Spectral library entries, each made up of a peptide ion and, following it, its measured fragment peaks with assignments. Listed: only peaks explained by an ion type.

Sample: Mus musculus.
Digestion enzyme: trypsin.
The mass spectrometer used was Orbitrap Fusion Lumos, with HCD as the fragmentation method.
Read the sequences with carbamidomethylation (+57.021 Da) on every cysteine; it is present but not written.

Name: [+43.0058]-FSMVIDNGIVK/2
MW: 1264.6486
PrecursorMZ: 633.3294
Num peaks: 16
120.081 25 imm F
147.113 14 y1
163.087 35 a1
191.082 31 b1
246.182 15 y2
260.103 20 b2-H2O
278.113 54 b2
391.144 32 b3-H2O
409.155 30 b3
508.223 17 b4
530.330 22 y5
645.356 45 y6
758.443 100 y7
857.507 64 y8
988.541 17 y9
1075.581 37 y10
Confidence: 0.85

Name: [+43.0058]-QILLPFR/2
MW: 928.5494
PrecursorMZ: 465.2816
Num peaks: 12
120.081 11 imm F
144.077 26 a1
172.072 100 b1
175.118 12 y1
268.129 23 b2-NH3
285.156 44 b2
398.241 13 b3
402.214 25 y3-NH3
419.241 77 y3
532.326 87 y4
645.410 87 y5
758.492 64 y6
Confidence: 0.90

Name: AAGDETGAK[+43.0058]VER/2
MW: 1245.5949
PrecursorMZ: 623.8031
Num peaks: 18
143.081 52 b2
173.056 16 internal-GD
175.119 30 y1
200.103 20 b3
244.094 17 internal-AGD
304.161 21 y2
315.130 39 b4
403.231 30 y3
444.173 16 b5
574.328 16 y4
615.293 17 precursor-NH3 2+
645.368 12 y5
685.362 20 y6-NH3
702.388 100 y6
786.413 19 y7-NH3
803.436 87 y7
932.482 34 y8
1104.532 38 y10
Confidence: 0.90

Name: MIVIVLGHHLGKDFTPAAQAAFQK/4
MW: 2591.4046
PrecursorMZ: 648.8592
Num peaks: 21
120.080 10 imm F
147.112 10 y1
185.165 40 internal-IV-CO
213.160 34 internal-IV
217.137 100 a2
245.132 42 b2
312.228 8 internal-VIV
344.199 17 b3
422.242 10 y3
466.253 25 y9 2+
493.278 12 y4
564.315 17 y5
692.373 12 y6
763.411 22 y7
783.435 13 y22 3+
834.447 10 y8
931.500 52 y9
962.502 7 y18 2+
1019.037 12 y19 2+
1068.581 8 y20 2+
1069.082 12 y20 2+ M+1
Confidence: 0.99

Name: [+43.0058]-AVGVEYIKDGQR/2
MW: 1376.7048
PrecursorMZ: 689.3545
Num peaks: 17
136.074 12 imm Y
214.119 23 b2
271.140 86 b3
360.199 45 y3
370.204 18 b4
475.222 22 y4
499.244 13 b5
504.754 13 y8 2+
505.254 15 y8 2+ M+1
582.804 46 y10 2+
603.321 43 y5
632.338 52 y11 2+
680.850 30 precursor-NH3 2+
716.412 25 y6
879.473 46 y7
1008.511 100 y8
1164.602 51 y10
Confidence: 0.85